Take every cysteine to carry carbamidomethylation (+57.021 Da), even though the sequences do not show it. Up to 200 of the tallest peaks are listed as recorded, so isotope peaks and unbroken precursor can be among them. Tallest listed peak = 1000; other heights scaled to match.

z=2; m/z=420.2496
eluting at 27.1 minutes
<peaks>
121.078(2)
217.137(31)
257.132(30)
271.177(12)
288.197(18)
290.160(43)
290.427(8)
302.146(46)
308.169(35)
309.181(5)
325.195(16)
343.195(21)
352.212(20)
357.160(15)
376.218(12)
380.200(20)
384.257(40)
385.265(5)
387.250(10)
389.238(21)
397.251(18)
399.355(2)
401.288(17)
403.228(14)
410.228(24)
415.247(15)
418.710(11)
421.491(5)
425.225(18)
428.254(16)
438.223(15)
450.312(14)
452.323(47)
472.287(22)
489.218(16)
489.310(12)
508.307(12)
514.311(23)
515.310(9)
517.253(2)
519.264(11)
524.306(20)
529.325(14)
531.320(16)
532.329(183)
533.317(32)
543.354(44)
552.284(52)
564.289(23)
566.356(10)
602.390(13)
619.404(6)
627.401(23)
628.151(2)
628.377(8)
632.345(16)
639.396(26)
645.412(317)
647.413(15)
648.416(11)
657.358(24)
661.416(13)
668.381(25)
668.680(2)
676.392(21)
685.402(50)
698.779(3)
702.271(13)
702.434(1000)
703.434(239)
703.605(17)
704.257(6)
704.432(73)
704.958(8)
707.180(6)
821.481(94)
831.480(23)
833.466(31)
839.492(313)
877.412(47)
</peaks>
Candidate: HGLMLIR, high, 99%
Modifications: none | Molecular formula: C37H66N12O8S | Calculated mass: 838.4847 Da | Mass error: -0.1 ppm | Matched intensity: 65% | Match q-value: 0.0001 | Order taken from the database: L5-R7
Fragment annotation: y2-NH3 at 271.18, b3-H2O at 290.16, b3 at 308.17, y3-NH3 at 384.26, y3 at 401.29, y4 at 532.33, y5 at 645.41, y6-NH3 at 685.40, y6 at 702.43, y6+i at 703.43, y6+2i at 704.43, prec at 839.49

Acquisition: The biological material was derived from Flavobacterium johnsoniae. Proteins were digested with trypsin. MS used: timsTOF Pro.